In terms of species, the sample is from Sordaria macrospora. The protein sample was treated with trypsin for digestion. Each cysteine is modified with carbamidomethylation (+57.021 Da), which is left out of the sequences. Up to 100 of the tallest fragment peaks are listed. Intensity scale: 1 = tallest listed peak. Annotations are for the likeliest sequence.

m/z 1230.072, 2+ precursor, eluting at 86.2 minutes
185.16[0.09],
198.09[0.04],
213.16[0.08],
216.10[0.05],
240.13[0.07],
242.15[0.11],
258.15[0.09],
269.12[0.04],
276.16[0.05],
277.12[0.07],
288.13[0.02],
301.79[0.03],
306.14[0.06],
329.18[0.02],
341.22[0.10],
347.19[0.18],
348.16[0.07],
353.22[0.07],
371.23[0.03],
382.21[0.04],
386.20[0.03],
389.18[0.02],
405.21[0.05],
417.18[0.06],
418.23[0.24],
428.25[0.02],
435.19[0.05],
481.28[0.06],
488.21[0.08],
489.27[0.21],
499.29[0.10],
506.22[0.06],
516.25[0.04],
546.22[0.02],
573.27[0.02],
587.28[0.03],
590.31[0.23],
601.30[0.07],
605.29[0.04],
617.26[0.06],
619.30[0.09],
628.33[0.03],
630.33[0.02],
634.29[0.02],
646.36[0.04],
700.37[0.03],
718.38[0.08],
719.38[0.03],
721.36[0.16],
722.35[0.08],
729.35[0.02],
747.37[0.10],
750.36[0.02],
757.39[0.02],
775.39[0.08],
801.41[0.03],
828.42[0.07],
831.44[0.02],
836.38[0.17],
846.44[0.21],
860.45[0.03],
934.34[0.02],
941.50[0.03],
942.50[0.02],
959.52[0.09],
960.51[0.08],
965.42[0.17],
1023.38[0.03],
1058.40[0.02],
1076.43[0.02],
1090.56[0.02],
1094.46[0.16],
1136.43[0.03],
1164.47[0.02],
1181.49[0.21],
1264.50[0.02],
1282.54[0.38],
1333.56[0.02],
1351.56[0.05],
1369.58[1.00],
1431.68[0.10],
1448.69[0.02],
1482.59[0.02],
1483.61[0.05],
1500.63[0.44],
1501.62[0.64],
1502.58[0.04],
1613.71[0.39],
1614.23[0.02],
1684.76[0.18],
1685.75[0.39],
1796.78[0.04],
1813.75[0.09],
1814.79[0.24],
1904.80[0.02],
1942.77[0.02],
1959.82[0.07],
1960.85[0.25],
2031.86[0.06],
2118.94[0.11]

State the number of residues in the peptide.
It contains 23 residues.

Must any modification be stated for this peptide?
No, none.

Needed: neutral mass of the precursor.
The m/z less the proton mass (1.00728), all multiplied by 2, is 2458.129 Da.

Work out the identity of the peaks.
185.16 [a_2]; 198.09 [int. QS-H2O]; 213.16 [b_2]; 216.10 [int. QS]; 242.15 [int. LQ]; 258.15 [y_2-H2O]; 276.16 [y_2]; 277.12 [int. FE]; 288.13 [int. SAF-H2O]; 306.14 [int. SAF]; 329.18 [y_3-H2O]; 341.22 [b_3]; 347.19 [y_3]; 348.16 [int. AFE]; 418.23 [y_4]; 428.25 [b_4]; 435.19 [int. SAFE]; 481.28 [b_5-H2O]; 489.27 [y_5]; 499.29 [b_5]; 590.31 [y_6]; 646.36 [b_6]; 721.36 [y_7]; 757.39 [b_7-H2O]; 775.39 [b_7]; 828.42 [b_8-H2O]; 836.38 [y_8]; 846.44 [b_8]; 941.50 [b_9-H2O]; 942.50 [b_9-NH3]; 959.52 [b_9]; 965.42 [y_9]; 1090.56 [b_10]; 1094.46 [y_10]; 1164.47 [y_11-NH3]; 1181.49 [y_11]; 1282.54 [y_12]; 1351.56 [y_13-H2O]; 1369.58 [y_13]; 1482.59 [y_14-H2O]; 1483.61 [y_14-NH3]; 1500.63 [y_14]; 1501.62 [y_14 13C]; 1613.71 [y_15]; 1684.76 [y_16]; 1796.78 [y_17-NH3]; 1960.85 [y_18]; 2031.86 [y_19]; 2118.94 [y_20]

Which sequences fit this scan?
VLQSAFEALMSTSEEDMTAAAEK
Confidence in the match: very high
Other possibilities: nothing close

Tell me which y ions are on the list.
y2, y3, y4, y5, y6, y7, y8, y9, y10, y11, y12, y13, y14, y15, y16, y18, y19 and y20.

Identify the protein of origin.
Mannose-6-phosphate isomerase (SMACR_06928, A0A8S8ZS65), residues 148 to 170.

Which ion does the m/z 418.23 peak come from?
The identity of the m/z 418.23 peak is y_4: the last 4 residues (AAEK), charge 1+.